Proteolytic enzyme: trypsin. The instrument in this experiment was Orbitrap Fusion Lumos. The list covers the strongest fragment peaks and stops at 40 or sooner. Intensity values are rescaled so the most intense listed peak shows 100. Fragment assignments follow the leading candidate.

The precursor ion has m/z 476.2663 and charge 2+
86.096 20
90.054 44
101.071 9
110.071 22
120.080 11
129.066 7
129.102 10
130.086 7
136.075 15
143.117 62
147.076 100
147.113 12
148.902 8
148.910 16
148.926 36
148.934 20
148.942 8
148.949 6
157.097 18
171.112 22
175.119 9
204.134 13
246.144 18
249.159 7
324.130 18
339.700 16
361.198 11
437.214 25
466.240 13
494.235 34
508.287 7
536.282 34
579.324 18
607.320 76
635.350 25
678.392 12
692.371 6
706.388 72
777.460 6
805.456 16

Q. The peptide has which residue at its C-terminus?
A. Alanine (A)

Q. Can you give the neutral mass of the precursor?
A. It comes to 950.518 Da, via (m/z − 1.00728) × 2.

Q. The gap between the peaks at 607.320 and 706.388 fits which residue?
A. The gap amounts to 99.068; the matching residue is valine (V) at residue mass 99.068.

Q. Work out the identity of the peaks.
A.
- 90.054: y1
- 147.076: y2
- 246.144: y3
- 171.112: b2
- 494.235: b5
- 607.320: b6
- 706.388: b7
- 805.456: b8
- 129.066: y2-18
- 692.371: y7-18
- 143.117: a2
- 466.240: a5
- 579.324: a6
- 678.392: a7
- 777.460: a8
- 129.102: VG-28 internal
- 157.097: VG internal
- 324.130: ADH internal
- 437.214: ADHI internal
- 86.096: Imm-L/I
- 110.071: Imm-H

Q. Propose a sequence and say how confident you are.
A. AVADHIVVGA (confidence 99%)

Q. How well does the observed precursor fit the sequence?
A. The calculated m/z comes out at 476.2665, for an error of -0.5 ppm.

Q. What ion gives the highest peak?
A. Ion: y2. m/z: 147.076. Corresponds to the last 2 residues (GA), charge 1+.

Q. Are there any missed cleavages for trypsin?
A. Missed cleavages: none.